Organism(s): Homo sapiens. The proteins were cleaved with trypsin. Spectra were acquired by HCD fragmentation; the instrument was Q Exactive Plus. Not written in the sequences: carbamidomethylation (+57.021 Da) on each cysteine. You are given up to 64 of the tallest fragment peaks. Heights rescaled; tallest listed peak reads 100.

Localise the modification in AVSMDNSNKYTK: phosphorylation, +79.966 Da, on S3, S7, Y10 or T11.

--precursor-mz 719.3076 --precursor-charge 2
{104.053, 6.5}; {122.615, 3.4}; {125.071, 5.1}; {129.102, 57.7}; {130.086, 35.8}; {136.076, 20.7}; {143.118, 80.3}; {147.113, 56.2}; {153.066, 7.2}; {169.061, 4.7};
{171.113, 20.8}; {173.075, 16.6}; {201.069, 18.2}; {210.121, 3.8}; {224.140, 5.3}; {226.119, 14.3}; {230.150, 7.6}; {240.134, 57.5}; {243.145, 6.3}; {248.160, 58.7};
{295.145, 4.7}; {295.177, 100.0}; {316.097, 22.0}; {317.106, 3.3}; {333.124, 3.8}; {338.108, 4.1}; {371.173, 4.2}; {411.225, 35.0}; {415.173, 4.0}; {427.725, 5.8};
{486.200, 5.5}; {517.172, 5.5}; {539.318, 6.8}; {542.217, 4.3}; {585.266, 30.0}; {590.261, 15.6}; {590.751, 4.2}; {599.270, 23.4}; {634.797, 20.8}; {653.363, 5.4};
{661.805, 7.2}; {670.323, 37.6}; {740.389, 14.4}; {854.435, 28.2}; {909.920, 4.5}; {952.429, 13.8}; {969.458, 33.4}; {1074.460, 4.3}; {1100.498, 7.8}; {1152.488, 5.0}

S3 fits y6 at 740.389, y7 at 854.435 and y8 at 969.458; the alternative, S7, fails to. ion(s): y3 at 411.225, y7 at 854.435 and y8 at 969.458 | fits: S3 | does not fit: Y10. Supporting ion data: y2 at 248.160, y3 at 411.225 and y8 at 969.458. Fit: S3, not T11. The peptide is AVS[Phospho]MDNSNKYTK; the site is S3.

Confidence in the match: 99%
Ions assigned: 147.11 is y1, 248.16 is y2, 411.23 is y3, 539.32 is y4, 653.36 is y5, 740.39 is y6, 854.44 is y7, 427.73 is y7^2, 969.46 is y8, 1100.50 is y9, 171.11 is b2, 338.11 is b3, 129.10 is y1-18, 130.09 is y1-17, 230.15 is y2-18, 952.43 is y8-17, 585.27 is y10-98^2, 634.80 is y11-98^2, 240.13 is b3-98, 371.17 is b4-98, 486.20 is b5-98, 143.12 is a2, 670.32 is parent-98^2, 243.15 is internal-NK, 317.11 is internal-DNS, 104.05 is immonium M, 136.08 is immonium Y